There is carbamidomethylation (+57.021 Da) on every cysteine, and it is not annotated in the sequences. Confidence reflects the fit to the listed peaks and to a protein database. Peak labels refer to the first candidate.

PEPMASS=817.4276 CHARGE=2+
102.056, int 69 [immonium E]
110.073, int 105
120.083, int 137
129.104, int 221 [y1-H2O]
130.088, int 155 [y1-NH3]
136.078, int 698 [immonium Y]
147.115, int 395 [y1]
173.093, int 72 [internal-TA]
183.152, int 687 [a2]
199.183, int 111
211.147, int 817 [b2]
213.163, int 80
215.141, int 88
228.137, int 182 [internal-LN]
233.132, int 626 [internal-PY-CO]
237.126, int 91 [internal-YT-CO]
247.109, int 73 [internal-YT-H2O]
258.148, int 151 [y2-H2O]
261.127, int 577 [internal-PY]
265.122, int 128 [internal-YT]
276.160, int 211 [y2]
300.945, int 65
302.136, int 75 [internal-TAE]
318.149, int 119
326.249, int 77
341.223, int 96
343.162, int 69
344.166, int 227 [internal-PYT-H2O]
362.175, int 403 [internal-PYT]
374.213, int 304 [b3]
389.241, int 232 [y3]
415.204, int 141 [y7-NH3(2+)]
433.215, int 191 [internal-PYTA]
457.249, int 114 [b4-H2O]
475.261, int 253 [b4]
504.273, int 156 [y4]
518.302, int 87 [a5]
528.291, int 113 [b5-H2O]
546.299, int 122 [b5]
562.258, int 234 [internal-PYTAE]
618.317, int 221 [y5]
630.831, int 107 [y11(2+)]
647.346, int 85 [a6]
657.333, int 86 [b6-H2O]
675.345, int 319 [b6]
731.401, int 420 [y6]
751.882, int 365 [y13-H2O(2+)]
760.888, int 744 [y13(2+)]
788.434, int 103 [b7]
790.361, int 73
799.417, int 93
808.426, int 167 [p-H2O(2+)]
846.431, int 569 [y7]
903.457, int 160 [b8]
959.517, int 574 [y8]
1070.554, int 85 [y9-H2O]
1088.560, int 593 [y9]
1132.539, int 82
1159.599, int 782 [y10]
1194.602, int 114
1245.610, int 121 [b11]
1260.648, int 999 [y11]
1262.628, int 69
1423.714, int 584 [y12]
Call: LPYTAEIDLNDLEK
Estimated probability: 0.99
Molecular formula: C73H116N16O26
Explained intensity: 92%
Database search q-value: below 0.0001
Organism: Carnobacterium divergens
Order not fixed by the main ion series: none

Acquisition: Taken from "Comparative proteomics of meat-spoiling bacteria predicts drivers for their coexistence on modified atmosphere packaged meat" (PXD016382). Conditions of this sample: material: bacterial cells; medium: meat simulation medium; time: exponential growth phase. Protein cleavage by trypsin. MS/MS on Q Exactive HF-X, fragmentation by HCD.